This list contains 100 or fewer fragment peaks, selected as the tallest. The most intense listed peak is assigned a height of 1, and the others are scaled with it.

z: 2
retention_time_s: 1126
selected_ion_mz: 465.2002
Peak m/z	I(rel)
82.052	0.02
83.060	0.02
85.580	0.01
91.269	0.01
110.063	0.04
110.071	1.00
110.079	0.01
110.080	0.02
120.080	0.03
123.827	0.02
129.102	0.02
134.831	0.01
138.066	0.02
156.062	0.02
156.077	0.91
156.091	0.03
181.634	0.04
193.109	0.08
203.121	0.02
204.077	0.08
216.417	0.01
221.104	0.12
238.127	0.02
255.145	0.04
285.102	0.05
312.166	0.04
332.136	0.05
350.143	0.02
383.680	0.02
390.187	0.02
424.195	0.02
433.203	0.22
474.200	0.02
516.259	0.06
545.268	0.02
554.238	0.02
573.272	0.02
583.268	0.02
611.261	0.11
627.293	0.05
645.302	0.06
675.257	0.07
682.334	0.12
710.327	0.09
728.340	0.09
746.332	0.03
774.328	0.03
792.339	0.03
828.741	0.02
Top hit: HM[Oxidation]EGFGVH
Match probability: 0.99
Competing matches: nothing close
Explained intensity: 79%
Cleavages seen: 6 of 7
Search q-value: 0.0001
Neutral mass: 928.386 Da
Order taken from the database: G4-F5
Identified fragments:
- 156.077: y1
- 255.145: y2
- 312.166: y3
- 516.259: y5
- 645.302: y6
- 792.339: y7
- 285.102: b2
- 675.257: b6
- 774.328: b7
- 138.066: y1-H2O
- 627.293: y6-H2O
- 728.340: y7-CH4SO
- 221.104: b2-CH4SO
- 554.238: b5-CH4SO
- 611.261: b6-CH4SO
- 710.327: b7-CH4SO
- 746.332: a7
- 433.203: parent-CH4SO 2+
- 110.071: Imm-H
- 120.080: Imm-F

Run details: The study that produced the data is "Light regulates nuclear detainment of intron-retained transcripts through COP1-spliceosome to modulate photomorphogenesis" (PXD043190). The biological material was derived from Arabidopsis thaliana. Sample details: genotype: DCS1 overexpression (YFP tag); treatment: immunoprecipitation bait DCS1 (YFP tag). For digestion, trypsin was used. The measurements used Orbitrap Fusion as the mass spectrometer and HCD for fragmentation.